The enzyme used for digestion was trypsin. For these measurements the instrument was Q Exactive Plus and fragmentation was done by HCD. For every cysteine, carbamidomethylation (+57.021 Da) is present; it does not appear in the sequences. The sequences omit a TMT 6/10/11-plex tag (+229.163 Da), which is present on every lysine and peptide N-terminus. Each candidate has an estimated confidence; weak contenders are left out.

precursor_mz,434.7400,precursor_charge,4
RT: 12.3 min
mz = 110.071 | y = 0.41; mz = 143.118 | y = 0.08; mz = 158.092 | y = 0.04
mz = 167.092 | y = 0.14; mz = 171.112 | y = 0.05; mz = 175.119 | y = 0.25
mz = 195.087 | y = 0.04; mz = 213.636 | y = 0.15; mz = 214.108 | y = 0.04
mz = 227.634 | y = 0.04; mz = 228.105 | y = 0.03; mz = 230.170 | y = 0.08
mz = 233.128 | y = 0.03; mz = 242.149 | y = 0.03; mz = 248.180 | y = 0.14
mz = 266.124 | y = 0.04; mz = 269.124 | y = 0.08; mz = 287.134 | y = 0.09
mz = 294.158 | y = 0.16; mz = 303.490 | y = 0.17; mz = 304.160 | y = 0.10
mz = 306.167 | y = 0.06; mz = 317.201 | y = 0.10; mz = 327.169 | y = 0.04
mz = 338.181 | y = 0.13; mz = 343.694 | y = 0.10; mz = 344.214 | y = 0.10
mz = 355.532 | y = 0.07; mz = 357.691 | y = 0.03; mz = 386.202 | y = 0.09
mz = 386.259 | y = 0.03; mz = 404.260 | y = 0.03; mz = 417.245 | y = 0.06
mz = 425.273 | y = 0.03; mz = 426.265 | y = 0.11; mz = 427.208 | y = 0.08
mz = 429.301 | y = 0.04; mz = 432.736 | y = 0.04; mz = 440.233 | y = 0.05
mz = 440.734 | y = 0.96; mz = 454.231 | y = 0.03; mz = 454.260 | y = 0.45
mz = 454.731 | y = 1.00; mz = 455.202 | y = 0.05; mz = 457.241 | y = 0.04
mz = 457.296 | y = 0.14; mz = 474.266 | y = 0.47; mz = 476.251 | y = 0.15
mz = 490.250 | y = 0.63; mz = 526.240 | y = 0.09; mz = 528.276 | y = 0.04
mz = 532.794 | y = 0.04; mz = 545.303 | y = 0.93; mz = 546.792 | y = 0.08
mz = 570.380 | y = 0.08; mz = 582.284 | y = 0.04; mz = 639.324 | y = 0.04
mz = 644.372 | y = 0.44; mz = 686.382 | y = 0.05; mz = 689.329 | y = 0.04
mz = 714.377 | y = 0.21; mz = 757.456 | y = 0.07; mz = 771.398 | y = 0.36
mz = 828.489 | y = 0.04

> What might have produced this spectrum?
SHPYGHALVAGIER
Confidence in the match: confident

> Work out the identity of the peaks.
110.07 → imm H
143.12 → int. VA-CO
158.09 → y(1)-NH3
167.09 → int. GH-CO
171.11 → int. VA
175.12 → y(1)
195.09 → int. GH
227.63 → b(2)++
230.17 → tag ion
242.15 → int. AGI
266.12 → int. GHA
287.13 → y(2)-NH3
303.49 → b(6)+++
304.16 → y(2)
317.20 → b(1)
327.17 → b(7)+++
357.69 → b(4)++
386.20 → b(5)++
417.25 → y(3)
426.27 → a(2)
454.26 → b(2)
454.73 → b(6)++
455.20 → int. HPYG
457.24 → y(4)-NH3
474.27 → y(4)
490.25 → b(7)++
526.24 → int. PYGHA
528.28 → y(5)-NH3
545.30 → y(5)
546.79 → b(8)++
639.32 → int. PYGHAL
644.37 → y(6)
686.38 → a(4)
714.38 → b(4)
757.46 → y(7)
771.40 → b(5)
828.49 → y(8)

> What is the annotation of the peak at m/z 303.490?
The annotation at m/z 303.490 is b(6)+++, which stands for the first 6 residues (SHPYGH), charge 3+.

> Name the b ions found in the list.
b1, b2, b4, b5, b6, b7 and b8.